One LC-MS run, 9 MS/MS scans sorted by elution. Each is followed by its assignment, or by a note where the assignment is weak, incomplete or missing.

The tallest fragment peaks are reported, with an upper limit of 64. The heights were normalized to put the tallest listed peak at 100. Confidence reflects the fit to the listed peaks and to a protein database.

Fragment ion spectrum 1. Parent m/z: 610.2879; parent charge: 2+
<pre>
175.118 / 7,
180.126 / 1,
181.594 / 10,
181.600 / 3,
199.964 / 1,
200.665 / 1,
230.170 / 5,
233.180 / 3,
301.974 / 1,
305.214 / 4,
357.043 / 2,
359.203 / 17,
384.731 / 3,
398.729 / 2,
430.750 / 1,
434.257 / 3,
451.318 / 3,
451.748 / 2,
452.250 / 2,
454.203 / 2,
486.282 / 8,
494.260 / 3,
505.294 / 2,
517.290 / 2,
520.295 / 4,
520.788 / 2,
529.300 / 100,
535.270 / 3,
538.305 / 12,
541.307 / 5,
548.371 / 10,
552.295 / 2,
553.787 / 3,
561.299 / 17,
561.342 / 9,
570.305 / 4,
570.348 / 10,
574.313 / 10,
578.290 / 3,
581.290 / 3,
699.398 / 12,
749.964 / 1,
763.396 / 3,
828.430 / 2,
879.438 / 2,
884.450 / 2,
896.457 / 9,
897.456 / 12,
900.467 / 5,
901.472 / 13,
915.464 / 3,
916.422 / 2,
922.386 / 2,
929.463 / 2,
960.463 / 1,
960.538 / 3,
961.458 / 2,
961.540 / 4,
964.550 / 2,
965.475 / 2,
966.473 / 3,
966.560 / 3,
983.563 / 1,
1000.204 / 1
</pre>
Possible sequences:
1. [TMTpro]-M[Oxidation]ELS[Phospho]PSR, probability 90%
Precursor mass error: -2.3 ppm
Species: Mus musculus
Ion assignments: 359.203 y(3), 561.299 p-H3PO4++, 175.118 y(1), 541.307 y(5)-H3PO4, 305.214 tag ion, 763.396 b(4)-H3PO4, 578.290 p-CH4SO++, 581.290 b(2), 452.250 b(1), 517.290 b(2)-CH4SO

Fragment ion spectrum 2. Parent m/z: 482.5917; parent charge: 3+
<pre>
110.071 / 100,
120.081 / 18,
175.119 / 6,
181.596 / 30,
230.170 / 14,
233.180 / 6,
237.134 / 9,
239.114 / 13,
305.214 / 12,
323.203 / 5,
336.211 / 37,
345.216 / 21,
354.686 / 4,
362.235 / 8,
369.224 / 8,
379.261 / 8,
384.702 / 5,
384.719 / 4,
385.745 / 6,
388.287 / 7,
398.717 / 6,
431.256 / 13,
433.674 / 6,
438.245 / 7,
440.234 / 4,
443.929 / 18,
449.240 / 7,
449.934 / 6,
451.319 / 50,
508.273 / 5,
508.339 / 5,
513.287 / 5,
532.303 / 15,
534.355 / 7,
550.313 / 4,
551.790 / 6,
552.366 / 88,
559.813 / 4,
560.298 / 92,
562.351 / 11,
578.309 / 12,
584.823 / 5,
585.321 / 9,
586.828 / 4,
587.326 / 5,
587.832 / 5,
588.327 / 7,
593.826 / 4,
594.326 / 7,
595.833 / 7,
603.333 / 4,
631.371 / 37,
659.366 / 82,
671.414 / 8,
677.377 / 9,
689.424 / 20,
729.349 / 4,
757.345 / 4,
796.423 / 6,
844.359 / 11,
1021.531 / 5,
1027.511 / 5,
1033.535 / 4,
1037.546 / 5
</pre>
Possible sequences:
1. [TMTpro]-GS[Phospho]EVHTK[TMTpro], probability 99%
Precursor mass error: -2.7 ppm
Species: Mus musculus
Ion assignments: 110.071 immonium H, 560.298 b(3)-H3PO4, 552.366 y(2), 659.366 b(4)-H3PO4, 451.319 y(1), 336.211 y(3)-H2O++, 345.216 y(3)++, 689.424 y(3), 431.256 b(2)-H3PO4, 239.114 internal HT, 305.214 tag ion, 237.134 internal VH, 671.414 y(3)-H2O, 362.235 b(1), 449.240 b(6)-H3PO4++, 534.355 y(2)-H2O, 449.934 p-H3PO4+++, 796.423 b(5)-H3PO4, 398.717 b(5)-H3PO4++, 385.745 y(4)-H2O++, 729.349 a(4), 757.345 b(4)

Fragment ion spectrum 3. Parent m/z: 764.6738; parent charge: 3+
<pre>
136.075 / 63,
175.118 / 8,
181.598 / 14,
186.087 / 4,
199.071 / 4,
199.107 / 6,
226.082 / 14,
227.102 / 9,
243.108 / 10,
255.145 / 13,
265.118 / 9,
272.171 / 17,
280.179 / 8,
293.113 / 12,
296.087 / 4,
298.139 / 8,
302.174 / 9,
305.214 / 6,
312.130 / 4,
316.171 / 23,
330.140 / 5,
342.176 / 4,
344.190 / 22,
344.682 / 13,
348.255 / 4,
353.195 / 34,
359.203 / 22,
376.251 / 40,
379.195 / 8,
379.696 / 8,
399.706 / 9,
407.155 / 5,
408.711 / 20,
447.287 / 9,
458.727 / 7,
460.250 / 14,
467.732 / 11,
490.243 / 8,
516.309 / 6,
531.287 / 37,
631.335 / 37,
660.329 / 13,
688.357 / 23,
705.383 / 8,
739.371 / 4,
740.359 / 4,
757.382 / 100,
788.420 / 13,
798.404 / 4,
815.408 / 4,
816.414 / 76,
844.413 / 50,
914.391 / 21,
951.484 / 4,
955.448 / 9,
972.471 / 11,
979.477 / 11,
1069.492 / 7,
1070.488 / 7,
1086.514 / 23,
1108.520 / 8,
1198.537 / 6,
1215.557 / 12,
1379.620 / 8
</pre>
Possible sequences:
1. [TMTpro]-AAS[Phospho]DGQYENQSPEATSPR, probability 99%
Precursor mass error: -1.4 ppm
Species: Mus musculus
Ion assignments: 757.382 y(7), 816.414 b(6)-H3PO4, 136.075 immonium Y, 844.413 y(8), 376.251 b(1), 631.335 b(4)-H3PO4, 531.287 y(5), 688.357 b(5)-H3PO4, 1086.514 y(10), 359.203 y(3), 914.391 b(6), 272.171 y(2), 460.250 y(4), 255.145 y(2)-NH3, 660.329 y(6), 293.113 internal YE, 1215.557 y(11), 979.477 b(7)-H3PO4, 972.471 y(9), 243.108 internal NQ, 227.102 internal PE, 447.287 b(2), 265.118 internal YE-CO, 955.448 y(9)-NH3, 379.195 y(7)++, 298.139 internal PEA, 1108.520 b(8)-H3PO4, 175.118 y(1), 1070.488 y(10)-NH3 isotope, 1069.492 y(10)-NH3, 199.107 internal PE-CO, 305.214 tag ion, 1198.537 y(11)-NH3, 516.309 b(3)-H3PO4, 330.140 internal NQS, 407.155 internal YEN, 342.176 y(3)-NH3, 348.255 a(1), 740.359 y(7)-NH3, 312.130 internal NQS-H2O, 739.371 y(7)-H2O, 186.087 internal GQ

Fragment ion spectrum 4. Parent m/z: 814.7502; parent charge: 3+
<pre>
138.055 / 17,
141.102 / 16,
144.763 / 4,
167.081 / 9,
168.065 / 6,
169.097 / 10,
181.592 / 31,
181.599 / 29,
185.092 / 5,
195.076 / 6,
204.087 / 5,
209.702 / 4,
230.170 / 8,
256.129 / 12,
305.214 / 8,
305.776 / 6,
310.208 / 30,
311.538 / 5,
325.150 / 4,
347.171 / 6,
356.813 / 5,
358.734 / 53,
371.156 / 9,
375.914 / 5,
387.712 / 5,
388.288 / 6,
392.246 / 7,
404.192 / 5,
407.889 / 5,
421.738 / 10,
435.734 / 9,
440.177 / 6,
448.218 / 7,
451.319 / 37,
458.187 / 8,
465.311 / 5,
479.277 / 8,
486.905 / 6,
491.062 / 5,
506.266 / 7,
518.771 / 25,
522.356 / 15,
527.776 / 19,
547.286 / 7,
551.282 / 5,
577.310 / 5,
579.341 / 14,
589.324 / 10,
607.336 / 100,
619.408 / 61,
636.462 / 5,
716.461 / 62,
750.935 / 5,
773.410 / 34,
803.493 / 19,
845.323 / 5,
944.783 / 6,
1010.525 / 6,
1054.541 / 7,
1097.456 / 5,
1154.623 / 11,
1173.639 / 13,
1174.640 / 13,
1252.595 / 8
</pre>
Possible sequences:
1. [TMTpro]-SSQPS[Phospho]PTTVPASDSPPAK[TMTpro], probability 98%
Precursor mass error: -2.0 ppm
Species: Mus musculus
Ion assignments: 607.336 b(3), 716.461 y(4), 619.408 y(3), 358.734 y(4)++, 451.319 y(1), 773.410 b(5)-H3PO4, 310.208 y(3)++, 803.493 y(5), 141.102 internal PA-CO, 522.356 y(2), 579.341 a(3), 1174.640 y(9) isotope, 1173.639 y(9), 256.129 internal PAS, 169.097 internal PA, 589.324 b(3)-H2O, 371.156 internal PASD, 167.081 internal SP-H2O, 479.277 b(2), 458.187 internal PASDS, 305.214 tag ion, 392.246 b(1), 185.092 internal SP

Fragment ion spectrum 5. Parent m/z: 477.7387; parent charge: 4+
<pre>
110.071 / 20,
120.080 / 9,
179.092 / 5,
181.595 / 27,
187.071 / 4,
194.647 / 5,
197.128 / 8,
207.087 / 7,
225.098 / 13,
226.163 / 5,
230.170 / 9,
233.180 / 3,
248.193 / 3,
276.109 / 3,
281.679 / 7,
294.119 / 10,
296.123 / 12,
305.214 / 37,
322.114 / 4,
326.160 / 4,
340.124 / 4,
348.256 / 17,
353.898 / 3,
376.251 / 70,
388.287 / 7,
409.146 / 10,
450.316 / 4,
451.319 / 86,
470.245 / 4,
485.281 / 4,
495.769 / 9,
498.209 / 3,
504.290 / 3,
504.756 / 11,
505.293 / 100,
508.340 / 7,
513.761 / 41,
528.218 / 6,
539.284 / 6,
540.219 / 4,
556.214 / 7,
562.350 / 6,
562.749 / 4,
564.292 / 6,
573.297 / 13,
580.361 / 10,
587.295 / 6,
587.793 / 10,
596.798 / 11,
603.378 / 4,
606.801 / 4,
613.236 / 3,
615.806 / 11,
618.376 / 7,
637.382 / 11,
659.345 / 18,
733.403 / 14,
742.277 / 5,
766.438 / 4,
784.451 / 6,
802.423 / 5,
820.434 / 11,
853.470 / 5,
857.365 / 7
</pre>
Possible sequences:
1. [TMTpro]-AEIDSHS[Phospho]FGEK[TMTpro], probability 98%
Precursor mass error: -3.5 ppm
Species: Mus musculus
Ion assignments: 505.293 b(2), 451.319 y(1), 376.251 b(1), 513.761 b(7)-H3PO4++, 305.214 tag ion, 110.071 immonium H, 348.256 a(1), 733.403 b(4), 225.098 internal SH, 820.434 b(5), 596.798 y(8)-H3PO4++, 615.806 b(9)-H3PO4++, 637.382 y(3), 580.361 y(2), 495.769 y(6)-H3PO4++, 120.080 immonium F, 281.679 y(2)-H2O++, 618.376 b(3), 207.087 internal SH-H2O, 587.295 b(8)-H3PO4++, 562.350 y(2)-H2O, 539.284 y(7)-H3PO4++, 784.451 y(4), 853.470 y(5)-H3PO4, 226.163 y(1)++, 802.423 b(5)-H2O, 766.438 y(4)-H2O, 187.071 internal GE, 340.124 internal DSH, 562.749 b(7)++, 322.114 internal DSH-H2O, 470.245 b(6)-H2O++

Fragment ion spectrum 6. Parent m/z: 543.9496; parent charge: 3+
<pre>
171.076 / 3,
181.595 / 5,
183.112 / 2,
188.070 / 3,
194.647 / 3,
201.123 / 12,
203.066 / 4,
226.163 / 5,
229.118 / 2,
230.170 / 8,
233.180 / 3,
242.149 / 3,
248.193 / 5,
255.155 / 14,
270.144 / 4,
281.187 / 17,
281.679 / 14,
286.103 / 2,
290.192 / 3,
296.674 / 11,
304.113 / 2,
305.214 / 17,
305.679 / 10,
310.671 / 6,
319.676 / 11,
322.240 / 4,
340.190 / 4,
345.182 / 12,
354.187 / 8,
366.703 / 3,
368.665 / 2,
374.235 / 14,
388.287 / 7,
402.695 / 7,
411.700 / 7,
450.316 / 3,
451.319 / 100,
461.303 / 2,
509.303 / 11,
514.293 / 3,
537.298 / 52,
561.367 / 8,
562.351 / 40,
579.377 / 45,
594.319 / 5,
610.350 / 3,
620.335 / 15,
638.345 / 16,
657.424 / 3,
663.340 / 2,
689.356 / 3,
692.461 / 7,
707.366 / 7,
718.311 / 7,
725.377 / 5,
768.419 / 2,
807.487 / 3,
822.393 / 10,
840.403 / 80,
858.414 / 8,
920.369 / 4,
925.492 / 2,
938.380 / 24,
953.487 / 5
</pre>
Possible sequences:
1. [TMTpro]-S[Phospho]YTSDLQK[TMTpro], probability 99%
Precursor mass error: -2.3 ppm
Species: Mus musculus
Ion assignments: 451.319 y(1), 840.403 b(5)-H3PO4, 537.298 b(2)-H3PO4, 579.377 y(2), 562.351 y(2)-NH3, 938.380 b(5), 305.214 tag ion, 638.345 b(3)-H3PO4, 281.679 y(2)-NH3++, 201.123 internal DL-CO, 561.367 y(2)-H2O, 718.311 b(3)-H2O, 692.461 y(3), 953.487 b(6)-H3PO4, 725.377 b(4)-H3PO4, 226.163 y(1)++, 203.066 internal SD, 920.369 b(5)-H2O, 242.149 internal LQ, 290.192 y(2)++, 807.487 y(4), 286.103 internal TSD-H2O, 304.113 internal TSD, 229.118 internal DL

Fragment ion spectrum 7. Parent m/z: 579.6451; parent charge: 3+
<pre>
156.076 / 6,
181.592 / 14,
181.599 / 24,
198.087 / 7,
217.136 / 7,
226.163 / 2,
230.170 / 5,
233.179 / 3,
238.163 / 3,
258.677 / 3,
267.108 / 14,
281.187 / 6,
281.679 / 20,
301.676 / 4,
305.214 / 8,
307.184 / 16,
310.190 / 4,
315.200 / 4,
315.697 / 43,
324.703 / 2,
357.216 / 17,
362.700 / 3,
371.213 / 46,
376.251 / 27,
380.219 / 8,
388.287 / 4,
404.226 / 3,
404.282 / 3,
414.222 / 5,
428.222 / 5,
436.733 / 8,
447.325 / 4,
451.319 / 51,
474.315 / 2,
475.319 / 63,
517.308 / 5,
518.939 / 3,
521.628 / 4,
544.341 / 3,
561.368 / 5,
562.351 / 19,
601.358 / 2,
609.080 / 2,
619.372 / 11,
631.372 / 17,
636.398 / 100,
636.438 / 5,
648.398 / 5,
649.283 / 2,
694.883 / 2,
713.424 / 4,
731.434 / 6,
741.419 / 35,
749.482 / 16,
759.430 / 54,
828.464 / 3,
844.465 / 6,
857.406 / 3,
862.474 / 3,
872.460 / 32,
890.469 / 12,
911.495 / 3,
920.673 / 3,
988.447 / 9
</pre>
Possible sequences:
1. [TMTpro]-AVSS[Phospho]QMIGQK[TMTpro], probability 85%
2. [TMTpro]-AVS[Phospho]SQMIGQK[TMTpro], probability 10%
The peaks do not settle the modification site.
Precursor mass error: -3.1 ppm
Species: Mus musculus
Ion assignments under the best match: 636.398 y(3), 475.319 b(2), 759.430 b(5)-H3PO4, 451.319 y(1), 376.251 b(1), 281.679 y(2)-NH3++, 562.351 b(3), 631.372 b(4)-H3PO4, 749.482 y(4), 890.469 b(6)-H3PO4, 619.372 y(3)-NH3, 988.447 b(6), 305.214 tag ion, 561.368 y(2)-H2O, 447.325 a(2), 310.190 y(3)-NH3++, 544.341 b(3)-H2O, 857.406 b(5), 226.163 y(1)++

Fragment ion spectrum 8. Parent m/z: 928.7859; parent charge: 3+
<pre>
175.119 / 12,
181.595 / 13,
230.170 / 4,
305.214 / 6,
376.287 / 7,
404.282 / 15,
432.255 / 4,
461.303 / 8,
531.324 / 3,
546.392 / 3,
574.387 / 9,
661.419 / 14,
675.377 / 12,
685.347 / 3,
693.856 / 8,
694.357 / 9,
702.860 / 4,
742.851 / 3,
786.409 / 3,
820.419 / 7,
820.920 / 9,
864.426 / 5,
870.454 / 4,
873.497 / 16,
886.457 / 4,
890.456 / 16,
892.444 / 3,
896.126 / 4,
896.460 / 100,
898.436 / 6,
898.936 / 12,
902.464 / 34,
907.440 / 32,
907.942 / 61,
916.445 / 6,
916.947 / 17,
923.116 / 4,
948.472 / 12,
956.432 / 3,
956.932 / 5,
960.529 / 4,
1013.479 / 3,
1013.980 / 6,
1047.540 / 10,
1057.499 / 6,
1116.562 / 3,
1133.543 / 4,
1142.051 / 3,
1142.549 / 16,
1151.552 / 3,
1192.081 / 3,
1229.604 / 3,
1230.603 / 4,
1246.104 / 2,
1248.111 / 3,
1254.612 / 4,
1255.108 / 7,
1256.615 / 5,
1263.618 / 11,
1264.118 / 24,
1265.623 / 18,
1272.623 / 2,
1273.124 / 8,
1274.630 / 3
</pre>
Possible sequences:
1. [TMTpro]-VGLSPDSPAGDRNS[Phospho]VGSEGSVGSIR, probability 99%
Precursor mass error: -1.9 ppm
Species: Mus musculus
Ion assignments: 907.942 y(19)-H3PO4++ isotope, 907.440 y(19)-H3PO4++, 873.497 b(6), 404.282 b(1), 661.419 b(4), 948.472 y(10), 175.119 y(1), 675.377 y(7), 1047.540 y(11), 574.387 b(3), 820.920 b(14)-H3PO4++ isotope, 694.357 y(14)-H3PO4++ isotope, 693.856 y(14)-H3PO4++, 461.303 b(2), 376.287 a(1), 820.419 b(14)-H3PO4++, 305.214 tag ion, 956.932 y(19)++ isotope, 896.126 p-H3PO4+++, 432.255 y(4), 923.116 p-NH3+++, 1230.603 y(13)-H3PO4, 960.529 b(7), 546.392 a(3), 742.851 y(14)++, 1116.562 y(12)-H3PO4, 1142.051 y(24)-H3PO4++, 956.432 y(19)++, 786.409 y(8)-H2O, 531.324 y(5), 1013.479 y(21)-H3PO4++

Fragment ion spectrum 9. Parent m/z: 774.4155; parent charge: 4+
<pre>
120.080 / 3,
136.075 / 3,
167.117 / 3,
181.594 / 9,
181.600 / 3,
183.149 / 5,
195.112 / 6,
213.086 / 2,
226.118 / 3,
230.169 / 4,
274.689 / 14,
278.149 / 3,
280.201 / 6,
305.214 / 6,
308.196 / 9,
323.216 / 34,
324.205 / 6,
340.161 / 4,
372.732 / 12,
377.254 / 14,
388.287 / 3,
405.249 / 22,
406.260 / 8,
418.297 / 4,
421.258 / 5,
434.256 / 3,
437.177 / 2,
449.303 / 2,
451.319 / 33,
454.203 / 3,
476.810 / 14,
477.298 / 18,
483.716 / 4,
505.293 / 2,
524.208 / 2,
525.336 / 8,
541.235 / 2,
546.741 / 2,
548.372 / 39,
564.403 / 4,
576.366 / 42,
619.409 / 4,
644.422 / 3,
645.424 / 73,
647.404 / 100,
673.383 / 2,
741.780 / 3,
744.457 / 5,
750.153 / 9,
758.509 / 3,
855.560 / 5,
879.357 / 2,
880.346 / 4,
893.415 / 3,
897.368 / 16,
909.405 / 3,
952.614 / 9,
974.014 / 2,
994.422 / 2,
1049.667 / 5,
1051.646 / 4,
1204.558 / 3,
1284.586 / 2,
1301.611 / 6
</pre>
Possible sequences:
1. [TMTpro]-TAVAPPPLPGANNSGSET[Phospho]PPPLPPK[TMTpro], probability 45%
2. [TMTpro]-TAVAPPPLPGANNS[Phospho]GSETPPPLPPK[TMTpro], probability 25%
3. [TMTpro]-TAVAPPPLPGANNSGS[Phospho]ETPPPLPPK[TMTpro], probability 25%
The peaks do not settle the modification site.
Species: Mus musculus
Ion assignments under the best match: 647.404 b(4), 645.424 y(3), 576.366 b(3), 548.372 y(2), 323.216 y(3)++, 451.319 y(1), 405.249 internal PPPL, 477.298 b(2), 476.810 y(6)++, 274.689 y(2)++, 952.614 y(6), 308.196 internal PPL, 525.336 y(7)++, 406.260 b(1), 305.214 tag ion, 195.112 internal PP, 855.560 y(5), 1049.667 y(7), 744.457 b(5), 340.161 internal PGAN, 1051.646 b(8), 619.409 a(4), 758.509 y(4), 167.117 internal PP-CO, 454.203 internal PGANN, 226.118 internal PGA, 449.303 a(2), 541.235 internal PGANNS

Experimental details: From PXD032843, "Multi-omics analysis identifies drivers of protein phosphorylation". Source organism: Mus musculus. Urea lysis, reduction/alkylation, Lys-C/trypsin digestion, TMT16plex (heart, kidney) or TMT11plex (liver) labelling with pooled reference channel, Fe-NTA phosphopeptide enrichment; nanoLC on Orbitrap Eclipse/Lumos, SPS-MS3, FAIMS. Recorded for this sample: strain: Collaborative Cross strains (mixed in multiplex); material: heart; treatment: fasted 6 hours; extract: Fe-NTA phosphopeptide enrichment; multiplexed samples: male and female mice of 58 Collaborative Cross strains plus pooled reference. Digestion of the proteins employed trypsin. Fragmentation type: HCD.